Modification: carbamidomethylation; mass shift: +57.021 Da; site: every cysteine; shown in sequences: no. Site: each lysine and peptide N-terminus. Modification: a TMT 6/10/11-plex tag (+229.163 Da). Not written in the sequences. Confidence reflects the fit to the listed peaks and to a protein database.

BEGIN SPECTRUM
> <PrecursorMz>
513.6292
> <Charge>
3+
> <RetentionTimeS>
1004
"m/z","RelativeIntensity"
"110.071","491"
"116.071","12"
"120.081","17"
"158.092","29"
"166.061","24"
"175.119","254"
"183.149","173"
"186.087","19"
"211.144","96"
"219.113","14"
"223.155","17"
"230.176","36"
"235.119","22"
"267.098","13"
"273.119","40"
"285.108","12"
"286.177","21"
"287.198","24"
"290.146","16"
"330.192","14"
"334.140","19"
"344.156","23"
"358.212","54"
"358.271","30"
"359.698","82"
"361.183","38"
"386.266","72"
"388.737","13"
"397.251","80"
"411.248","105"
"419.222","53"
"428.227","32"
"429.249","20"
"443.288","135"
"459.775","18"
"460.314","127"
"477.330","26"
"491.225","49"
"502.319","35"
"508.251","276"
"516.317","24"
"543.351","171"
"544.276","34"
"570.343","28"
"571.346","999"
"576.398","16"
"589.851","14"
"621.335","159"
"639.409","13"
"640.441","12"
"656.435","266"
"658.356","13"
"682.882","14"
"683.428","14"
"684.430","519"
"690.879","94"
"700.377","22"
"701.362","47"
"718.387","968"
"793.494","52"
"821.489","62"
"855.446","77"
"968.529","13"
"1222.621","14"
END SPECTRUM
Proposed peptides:
* GVGQIHPIFADR	0.99
Modifications: only the fixed ones; Monoisotopic mass: 1537.8568 Da; Precursor mass error: +5.8 ppm; Intensity explained: 87%; Species: Escherichia coli; Order not fixed by the main ion series: G1-V2
Fragment matches: y1 = 175.119, y2 = 290.146, y3 = 361.183, y4 = 508.251, y5 = 621.335, y6 = 718.387, y6^2 = 359.698, y7 = 855.446, y7^2 = 428.227, y8 = 968.529, b2 = 386.266, b3 = 443.288, b4 = 571.346, b5 = 684.430, b6 = 821.489, b6^2 = 411.248, b7^2 = 459.775, b8^2 = 516.317, b9^2 = 589.851, b11^2 = 682.882, y1-17 = 158.092, y2-17 = 273.119, y3-17 = 344.156, y4-17 = 491.225, y6-18 = 700.377, y6-17 = 701.362, y7-18^2 = 419.222, a2 = 358.271, a5 = 656.435, a6 = 793.494, internal PI-28 = 183.149, internal GQ = 186.087, internal PI = 211.144, internal FA = 219.113, internal HP = 235.119, internal FAD = 334.140, internal PIF = 358.212, internal PIFA = 429.249, internal PIFAD = 544.276, Imm-H = 110.071, Imm-F = 120.081

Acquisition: The biological material was derived from Escherichia coli. Sample conditions: strain: DH5-alpha; material: cell lysate digest; medium: LB broth. Protease used: trypsin. Instrument and fragmentation method: Orbitrap Fusion, HCD.